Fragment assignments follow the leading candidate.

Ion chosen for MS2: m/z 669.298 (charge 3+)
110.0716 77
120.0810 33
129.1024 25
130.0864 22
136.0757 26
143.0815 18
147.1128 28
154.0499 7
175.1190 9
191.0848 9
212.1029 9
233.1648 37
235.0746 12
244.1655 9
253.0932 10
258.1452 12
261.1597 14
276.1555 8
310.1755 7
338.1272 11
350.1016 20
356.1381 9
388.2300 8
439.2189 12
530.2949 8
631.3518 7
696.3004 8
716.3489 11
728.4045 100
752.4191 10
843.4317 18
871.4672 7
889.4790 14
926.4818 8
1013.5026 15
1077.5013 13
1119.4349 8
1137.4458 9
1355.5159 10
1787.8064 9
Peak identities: 110.0716 (Imm-H), 147.1128 (y1), 136.0757 (Imm-Y), 129.1024 (y1-H2O), 130.0864 (y1-NH3), 889.4790 (y7), 258.1452 (y2-H2O), 439.2189 (y3), 338.1272 (b3-H2O), 752.4191 (y6), 1355.5159 (b12), 356.1381 (b3), 191.0848 (a2), 1787.8064 (y15), 276.1555 (y2), 871.4672 (y7-H2O)
Assignment: SMHDDSDDTLHTIVYEK
Assignment confidence: 0.99
PTMs: none
Chemical formula: C84H128N22O33S
Explained intensity: 42%
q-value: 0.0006
Protein: Condensin complex subunit 3 isoform X1 (LOC118274883, A0A9R0DT66)
Protein positions: 1207-1223
Organism: Spodoptera frugiperda
Order taken from the database: S1-M2, D4-L10, I13-V14

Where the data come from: Species listed for the study: Spodoptera frugiperda and Trichoplusia ni. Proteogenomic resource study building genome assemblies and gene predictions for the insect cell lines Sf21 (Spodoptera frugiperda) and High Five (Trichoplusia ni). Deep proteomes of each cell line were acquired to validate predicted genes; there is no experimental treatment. Cleavage enzyme: trypsin. Peaks come from MaxQuant's processed lists, in which most multiply charged fragments are given as 1+.